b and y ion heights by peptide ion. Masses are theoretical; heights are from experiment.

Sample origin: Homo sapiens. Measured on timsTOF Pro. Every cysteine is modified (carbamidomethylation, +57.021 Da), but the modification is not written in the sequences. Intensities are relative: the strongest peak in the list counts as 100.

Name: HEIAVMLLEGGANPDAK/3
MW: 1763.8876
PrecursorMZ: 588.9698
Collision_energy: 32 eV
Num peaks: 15
333.177 31 y3
341.173 34 b6 2+
430.230 32 y4
451.230 35 b4
544.273 22 y5
550.298 63 b5
615.310 19 y6
672.331 33 y7
681.339 100 b6
729.353 71 y8
794.423 24 b7
858.395 48 y9
907.507 19 b8
971.479 21 y10
1084.563 15 y11

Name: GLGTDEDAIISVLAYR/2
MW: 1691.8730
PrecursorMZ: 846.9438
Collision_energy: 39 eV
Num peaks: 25
228.134 18 b3
329.182 10 b4
338.182 12 y2
409.219 27 y3
444.209 14 b5
522.303 29 y4
573.251 9 b6
621.372 15 y5
688.278 22 b7
708.404 59 y6
759.316 23 b8
821.488 100 y7
872.400 25 b9
934.572 32 y8
985.484 16 b10
1005.609 18 y9
1072.516 11 b11
1120.636 20 y10
1171.584 8 b12
1249.679 6 y11
1284.668 12 b13
1355.705 4 b14
1364.706 11 y12
1465.753 9 y13
1522.775 4 y14

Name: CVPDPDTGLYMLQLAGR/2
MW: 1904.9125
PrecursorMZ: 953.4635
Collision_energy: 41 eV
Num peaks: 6
260.106 60 b2
416.262 100 y4
657.404 62 y6
955.419 71 b9
1222.661 29 y11
1646.821 25 y15

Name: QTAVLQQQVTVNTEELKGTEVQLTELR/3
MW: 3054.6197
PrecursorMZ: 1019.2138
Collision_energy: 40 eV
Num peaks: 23
230.114 76 b2
400.219 39 b4
513.303 68 b5
518.293 86 y4
631.377 53 y5
637.359 53 y11 2+
641.362 55 b6
693.901 100 y12 2+
759.436 31 y6
769.420 66 b7
897.479 32 b8
930.489 65 y16 2+
996.547 97 b9
1030.547 62 y18 2+
1080.081 33 y19 2+
1144.111 65 y20 2+
1145.616 38 y10
1208.140 41 y21 2+
1272.169 35 y22 2+
1328.711 52 y23 2+
1378.245 52 y24 2+
1411.754 86 b13
1413.764 35 y25 2+

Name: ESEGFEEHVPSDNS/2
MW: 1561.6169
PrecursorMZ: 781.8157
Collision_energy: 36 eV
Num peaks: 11
346.124 88 b3
403.146 87 b4
519.205 82 y5
618.273 74 y6
884.374 100 y8
945.358 65 b8
1013.417 43 y9
1044.427 80 b9
1217.507 58 y11
1228.512 42 b11
1343.539 27 b12

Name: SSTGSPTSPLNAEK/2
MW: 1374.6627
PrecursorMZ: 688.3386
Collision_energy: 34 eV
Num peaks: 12
333.140 35 b4
347.193 65 y3
517.225 38 b6
574.320 37 y5
671.372 61 y6
758.404 35 y7
859.452 30 y8
956.505 100 y9
1043.537 33 y10
1100.522 4 b12
1100.558 20 y11
1201.606 37 y12

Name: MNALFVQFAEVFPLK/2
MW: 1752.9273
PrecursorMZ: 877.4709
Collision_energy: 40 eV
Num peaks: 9
317.128 66 b3
504.318 82 y4
577.280 53 b5
676.349 71 b6
732.429 72 y6
803.466 48 y7
950.535 100 y8
1078.593 56 y9
1177.662 72 y10